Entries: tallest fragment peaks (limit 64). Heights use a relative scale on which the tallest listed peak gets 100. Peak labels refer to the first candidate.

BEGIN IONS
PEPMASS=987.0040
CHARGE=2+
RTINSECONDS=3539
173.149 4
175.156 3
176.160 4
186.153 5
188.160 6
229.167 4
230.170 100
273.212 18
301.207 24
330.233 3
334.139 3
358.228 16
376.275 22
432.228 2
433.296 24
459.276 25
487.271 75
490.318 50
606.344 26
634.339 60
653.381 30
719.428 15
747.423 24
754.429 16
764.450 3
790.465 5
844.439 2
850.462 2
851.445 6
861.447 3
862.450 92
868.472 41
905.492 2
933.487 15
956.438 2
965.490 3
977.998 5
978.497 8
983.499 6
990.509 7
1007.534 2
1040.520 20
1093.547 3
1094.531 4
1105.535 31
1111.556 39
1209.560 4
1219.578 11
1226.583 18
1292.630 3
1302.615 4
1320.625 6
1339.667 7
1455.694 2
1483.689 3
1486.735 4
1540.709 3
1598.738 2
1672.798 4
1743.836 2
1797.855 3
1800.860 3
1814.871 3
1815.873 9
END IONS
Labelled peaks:
y(1) +K[TMT6plex]: 376.275
y(2) +G: 433.296
y(3) +G: 490.318
y(4) +Y: 653.381
y(5) +T: 754.429
y(6) +N: 868.472
y(7) +D: 983.499
y(8) +G: 1040.520
y(9) +A: 1111.556
y(10) +D: 1226.583
y(11) +I: 1339.667
y(12) +F: 1486.735
y(14) +GE: 1672.798
b(1) +[TMT6plex]-A: 301.207
b(2) +G: 358.228
b(3) +E: 487.271
b(4) +F: 634.339
b(5) +I: 747.423
b(6) +D: 862.450
b(7) +A: 933.487
b(8) +G: 990.509
b(9) +D: 1105.535
b(10) +N: 1219.578
b(11) +T: 1320.625
b(12) +Y: 1483.689
b(13) +G: 1540.709
y(6)-H2O: 850.462
y(6)-NH3: 851.445
y(7)-H2O: 965.490
y(9)-H2O: 1093.547
y(9)-NH3: 1094.531
y(10)-NH3: 1209.560
y(13)-NH3: 1598.738
b(6)-H2O: 844.439
b(11)-H2O: 1302.615
a(1): 273.212
a(2): 330.233
a(3): 459.276
a(4): 606.344
a(5): 719.428
a(7): 905.492
a(11): 1292.630
a(12): 1455.694
precursor-H2O^2: 977.998
precursor-NH3^2: 978.497
internal GEF: 334.139
cleaved tag: 230.170
Interpretation: [TMT6plex]-AGEFIDAGDNTYGGK[TMT6plex] - 0.99
Mods: a TMT 6/10/11-plex tag on the N-terminus and a TMT 6/10/11-plex tag on K15 | Elemental formula: C81[13C]8H135N19[15N]2O29 | Error: -0.5 ppm | Intensity explained: 93% | Stretches of unproven order: none

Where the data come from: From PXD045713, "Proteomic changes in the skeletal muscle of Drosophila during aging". Taxonomy: Drosophila melanogaster. Sample conditions: run type: fraction series; strain: w1118; material: thorax (skeletal muscle), male; mixed conditions: age 1 week and 8 weeks; fraction: 9. Digestion was done with trypsin. Instrument used: Orbitrap Fusion. Fragmentation used: HCD.